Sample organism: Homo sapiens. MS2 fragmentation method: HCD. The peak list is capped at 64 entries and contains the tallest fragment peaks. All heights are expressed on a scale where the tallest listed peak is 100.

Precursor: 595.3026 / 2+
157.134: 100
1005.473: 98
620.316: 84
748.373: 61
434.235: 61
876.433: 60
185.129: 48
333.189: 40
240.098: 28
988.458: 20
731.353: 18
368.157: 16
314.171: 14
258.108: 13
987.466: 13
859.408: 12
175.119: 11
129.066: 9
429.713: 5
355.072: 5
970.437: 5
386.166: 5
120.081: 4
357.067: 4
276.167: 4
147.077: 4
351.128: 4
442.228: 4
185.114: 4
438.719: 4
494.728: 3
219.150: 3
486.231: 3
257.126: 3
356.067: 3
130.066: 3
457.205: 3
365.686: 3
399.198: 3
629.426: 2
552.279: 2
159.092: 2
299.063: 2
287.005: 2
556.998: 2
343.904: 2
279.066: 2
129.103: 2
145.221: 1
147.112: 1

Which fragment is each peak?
[(175.119, "y1 +R"), (276.167, "y2 +T"), (333.189, "y3 +G"), (434.235, "y4 +T"), (620.316, "y5 +W"), (748.373, "y6 +Q"), (876.433, "y7 +Q"), (438.719, "y7(2+)"), (1005.473, "y8 +E"), (185.129, "b2 +AI"), (314.171, "b3 +E"), (442.228, "b4 +Q"), (731.353, "y6-NH3"), (365.686, "y6-H2O(2+)"), (859.408, "y7-NH3"), (429.713, "y7-H2O(2+)"), (987.466, "y8-H2O"), (494.728, "y8-NH3(2+)"), (552.279, "b5-H2O"), (157.134, "a2"), (240.098, "int. EQ-H2O"), (257.126, "int. QQ"), (258.108, "int. EQ"), (368.157, "int. EQQ-H2O"), (386.166, "int. EQQ"), (159.092, "Imm-W")]

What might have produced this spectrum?
AIEQQWTGTR
Estimated confidence: 99%
Not ruled out: none

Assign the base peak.
The ion at m/z 157.134 is a2, corresponding to the first 2 residues (AI), charge 1+, minus CO.